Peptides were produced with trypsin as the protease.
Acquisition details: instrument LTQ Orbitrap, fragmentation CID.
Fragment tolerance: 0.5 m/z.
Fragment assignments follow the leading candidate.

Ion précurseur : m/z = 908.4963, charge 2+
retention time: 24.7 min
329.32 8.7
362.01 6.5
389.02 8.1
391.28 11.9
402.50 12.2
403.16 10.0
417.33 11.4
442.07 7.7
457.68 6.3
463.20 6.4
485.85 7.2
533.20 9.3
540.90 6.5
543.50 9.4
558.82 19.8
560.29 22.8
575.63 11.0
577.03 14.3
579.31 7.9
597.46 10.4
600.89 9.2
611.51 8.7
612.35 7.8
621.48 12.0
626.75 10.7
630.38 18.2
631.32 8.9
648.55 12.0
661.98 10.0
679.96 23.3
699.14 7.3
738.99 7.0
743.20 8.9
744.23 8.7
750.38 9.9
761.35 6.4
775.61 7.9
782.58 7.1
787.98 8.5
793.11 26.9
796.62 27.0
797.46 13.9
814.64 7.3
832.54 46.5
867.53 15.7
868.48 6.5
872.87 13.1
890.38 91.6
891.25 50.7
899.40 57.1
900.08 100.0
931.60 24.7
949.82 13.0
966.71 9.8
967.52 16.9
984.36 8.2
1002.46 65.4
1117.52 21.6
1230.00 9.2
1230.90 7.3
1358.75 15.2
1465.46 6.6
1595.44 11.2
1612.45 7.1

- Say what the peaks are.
  m/z 560.29: y6
m/z 775.61: y8
m/z 832.54: y9
m/z 931.60: y10
m/z 1002.46: y11
m/z 1117.52: y12
m/z 1358.75: y14
m/z 679.96: y14^2
m/z 787.98: y16^2
m/z 699.14: b6
m/z 750.38: b15^2
m/z 442.07: y5-NH3
m/z 867.53: b8-H2O
m/z 967.52: b9-NH3
m/z 899.40: precursor-H2O^2

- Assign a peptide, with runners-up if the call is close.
  QITDKLDAVGNTTAAIGK - confident

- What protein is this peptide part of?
  Putative K(+)-stimulated pyrophosphate-energized sodium pump (hppA1, A0A1F2PK12, Acetobacterium wieringae), residues 432 to 449 (other genes whose proteins hold it: 1).

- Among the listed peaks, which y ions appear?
  y6, y8, y9, y10, y11, y12, y14 and y16.